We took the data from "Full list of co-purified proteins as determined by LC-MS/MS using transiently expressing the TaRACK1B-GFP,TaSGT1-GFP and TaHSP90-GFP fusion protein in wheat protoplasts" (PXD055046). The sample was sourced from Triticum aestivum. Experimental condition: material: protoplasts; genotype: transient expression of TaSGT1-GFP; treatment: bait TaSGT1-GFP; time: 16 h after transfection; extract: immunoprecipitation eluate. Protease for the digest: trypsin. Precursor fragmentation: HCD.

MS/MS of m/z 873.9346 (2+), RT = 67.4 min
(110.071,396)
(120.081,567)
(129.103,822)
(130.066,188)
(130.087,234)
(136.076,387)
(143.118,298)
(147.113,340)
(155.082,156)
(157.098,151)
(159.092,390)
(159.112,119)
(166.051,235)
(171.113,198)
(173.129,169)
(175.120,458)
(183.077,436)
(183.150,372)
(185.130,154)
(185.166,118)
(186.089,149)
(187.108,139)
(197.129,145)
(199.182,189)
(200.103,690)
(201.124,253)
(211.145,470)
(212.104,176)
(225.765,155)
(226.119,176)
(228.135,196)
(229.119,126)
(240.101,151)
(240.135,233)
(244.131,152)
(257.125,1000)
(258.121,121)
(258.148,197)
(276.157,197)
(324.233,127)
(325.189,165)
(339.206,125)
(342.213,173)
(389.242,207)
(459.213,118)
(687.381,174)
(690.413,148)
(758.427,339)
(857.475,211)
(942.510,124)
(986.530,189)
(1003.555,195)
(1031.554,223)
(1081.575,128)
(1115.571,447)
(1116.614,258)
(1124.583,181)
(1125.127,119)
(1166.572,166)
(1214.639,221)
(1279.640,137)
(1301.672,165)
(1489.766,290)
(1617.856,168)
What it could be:
#1 WATSSVEEVASTGPGIR | 99%
PTMs: none; Molecular formula: C75H119N21O27; Mass error: -2.2 ppm; Intensity explained: 15%; Bond coverage: 7 of 16; Neutral mass: 1745.855 Da; Specificity: one end was not made by the enzyme; Order not fixed by the main ion series: W1-A2, T3-S4, E8-A10, S11-I16
Peak labels: immonium W = 159.092, y1 = 175.120, b2 = 258.121, y7 = 687.381, y10 = 986.530, y11 = 1115.571, y12 = 1214.639, y13 = 1301.672, y15 = 1489.766